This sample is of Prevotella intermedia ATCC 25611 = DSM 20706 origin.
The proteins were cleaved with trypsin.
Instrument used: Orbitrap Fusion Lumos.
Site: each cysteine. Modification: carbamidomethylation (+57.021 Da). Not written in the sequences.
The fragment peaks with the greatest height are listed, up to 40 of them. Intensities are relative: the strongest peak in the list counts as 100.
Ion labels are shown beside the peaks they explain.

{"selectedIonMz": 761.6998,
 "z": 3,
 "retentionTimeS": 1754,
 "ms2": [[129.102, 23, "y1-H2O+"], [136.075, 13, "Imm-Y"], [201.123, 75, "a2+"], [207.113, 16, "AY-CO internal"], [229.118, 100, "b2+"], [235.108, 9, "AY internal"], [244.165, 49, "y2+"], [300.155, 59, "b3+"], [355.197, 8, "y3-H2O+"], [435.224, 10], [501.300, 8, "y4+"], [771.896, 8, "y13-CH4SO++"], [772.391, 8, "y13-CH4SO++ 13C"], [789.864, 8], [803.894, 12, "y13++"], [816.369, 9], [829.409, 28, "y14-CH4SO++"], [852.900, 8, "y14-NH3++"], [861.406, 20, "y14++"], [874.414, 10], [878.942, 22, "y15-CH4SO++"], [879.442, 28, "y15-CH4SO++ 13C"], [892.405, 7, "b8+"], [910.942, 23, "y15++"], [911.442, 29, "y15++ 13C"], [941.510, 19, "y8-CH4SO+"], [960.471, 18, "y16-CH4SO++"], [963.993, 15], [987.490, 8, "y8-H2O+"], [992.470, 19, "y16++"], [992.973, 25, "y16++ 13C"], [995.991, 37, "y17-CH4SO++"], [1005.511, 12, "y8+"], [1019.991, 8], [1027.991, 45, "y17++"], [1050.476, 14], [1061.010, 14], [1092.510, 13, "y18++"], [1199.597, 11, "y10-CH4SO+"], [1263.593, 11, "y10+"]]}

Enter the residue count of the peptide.
19 residues long.

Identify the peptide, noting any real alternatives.
* VEAYVDNTKEEPM[Oxidation]M[Oxidation]LKEPK, probability 99%

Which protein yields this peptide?
Peptidase M16 (CUC04_10990, A0A2G9IDH9), residues 493 to 511 (shared; other genes: 13).

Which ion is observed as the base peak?
The identity of the m/z 229.118 peak is b2+: the first 2 residues (VE), charge 1+.

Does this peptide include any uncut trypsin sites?
The count is 2, after K9 and K16.

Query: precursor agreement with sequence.
With a calculated m/z of 761.7010, the error comes to -1.5 ppm.